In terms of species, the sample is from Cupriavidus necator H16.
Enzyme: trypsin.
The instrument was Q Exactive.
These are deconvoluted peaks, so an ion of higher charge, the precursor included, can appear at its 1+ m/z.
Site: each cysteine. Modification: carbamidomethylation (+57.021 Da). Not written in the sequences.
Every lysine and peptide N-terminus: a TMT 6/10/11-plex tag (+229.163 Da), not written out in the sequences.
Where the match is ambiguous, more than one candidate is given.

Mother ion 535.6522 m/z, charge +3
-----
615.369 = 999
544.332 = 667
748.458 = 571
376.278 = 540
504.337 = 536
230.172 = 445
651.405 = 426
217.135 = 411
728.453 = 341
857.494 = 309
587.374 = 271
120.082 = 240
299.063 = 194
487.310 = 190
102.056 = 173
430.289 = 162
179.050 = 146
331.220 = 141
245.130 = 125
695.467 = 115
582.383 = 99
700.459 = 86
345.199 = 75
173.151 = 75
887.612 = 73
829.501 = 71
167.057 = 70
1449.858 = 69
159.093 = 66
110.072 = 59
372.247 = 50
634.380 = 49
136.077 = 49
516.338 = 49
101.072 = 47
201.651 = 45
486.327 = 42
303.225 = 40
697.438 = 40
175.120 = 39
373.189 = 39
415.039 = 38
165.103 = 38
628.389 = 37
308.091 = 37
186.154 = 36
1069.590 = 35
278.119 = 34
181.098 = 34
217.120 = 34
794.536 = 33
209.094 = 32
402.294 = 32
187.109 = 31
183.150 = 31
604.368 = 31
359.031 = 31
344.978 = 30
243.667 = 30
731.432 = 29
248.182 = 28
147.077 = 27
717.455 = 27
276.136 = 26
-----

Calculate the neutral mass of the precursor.
(m/z − 1.00728) × 3 = 1603.935 Da.

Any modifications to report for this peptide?
No, none to report.

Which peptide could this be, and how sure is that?
TVNALEPFQK - 0.99

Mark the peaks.
b(4) (615.369); b(3) (544.332); y(4) (748.458); y(1) (376.278); y(2) (504.337); cleaved tag (230.172); y(3) (651.405); internal PF-CO (217.135); b(5) (728.453); b(6) (857.494); a(4) (587.374); imm. F (120.082); y(2)-NH3 (487.310); imm. E (102.056); b(2) (430.289); b(1) (331.220); internal PF (245.130); a(5) (700.459); a(6) (829.501); y(3)-NH3 (634.380); a(3) (516.338); imm. Q (101.072); y(2)-H2O (486.327); a(1) (303.225); internal PFQ (373.189); a(2) (402.294); y(4)-NH3 (731.432); internal FQ (276.136)